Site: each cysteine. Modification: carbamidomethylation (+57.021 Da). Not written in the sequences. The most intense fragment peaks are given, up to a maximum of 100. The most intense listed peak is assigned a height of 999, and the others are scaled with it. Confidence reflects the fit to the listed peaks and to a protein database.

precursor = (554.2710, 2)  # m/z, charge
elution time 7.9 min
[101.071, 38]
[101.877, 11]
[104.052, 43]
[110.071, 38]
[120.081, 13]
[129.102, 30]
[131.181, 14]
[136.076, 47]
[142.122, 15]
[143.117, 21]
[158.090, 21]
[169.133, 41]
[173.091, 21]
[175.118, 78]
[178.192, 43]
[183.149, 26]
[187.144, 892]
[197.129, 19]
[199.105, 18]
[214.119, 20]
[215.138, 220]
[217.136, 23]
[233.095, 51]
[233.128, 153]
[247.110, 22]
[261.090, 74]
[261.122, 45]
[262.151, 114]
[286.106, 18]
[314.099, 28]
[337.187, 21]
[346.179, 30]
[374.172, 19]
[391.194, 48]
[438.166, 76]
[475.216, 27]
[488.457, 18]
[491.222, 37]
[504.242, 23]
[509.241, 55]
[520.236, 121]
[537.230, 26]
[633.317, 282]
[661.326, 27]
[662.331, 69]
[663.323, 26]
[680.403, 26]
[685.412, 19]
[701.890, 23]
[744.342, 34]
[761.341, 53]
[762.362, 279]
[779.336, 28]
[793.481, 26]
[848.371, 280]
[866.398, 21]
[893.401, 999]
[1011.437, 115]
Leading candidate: TIMEIEESR [confident, 99%]
Modified residues: none
Formula: C45H78N12O18S
Theoretical neutral mass: 1106.5278 Da
Error: -0.3 ppm
Intensity explained: 66%
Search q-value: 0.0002
Observed mass: 1106.527 Da
Assignments: 893.401 = y7+, 187.144 = a2+, 633.317 = y5+, 762.362 = y6+, 215.138 = b2+, 520.236 = y4+, 262.151 = y2+, 175.118 = y1+, 261.090 = int(ME), 233.095 = int(ME-CO), 391.194 = y3+, 104.052 = M immonium, 346.179 = b3+, 475.216 = b4+, 158.090 = y1-NH3+, 197.129 = b2-H2O+, 374.172 = int(IME)

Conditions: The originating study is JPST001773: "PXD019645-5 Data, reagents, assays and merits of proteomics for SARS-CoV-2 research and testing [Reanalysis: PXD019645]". Proteolysis: trypsin. Which instrument? Orbitrap Fusion Lumos.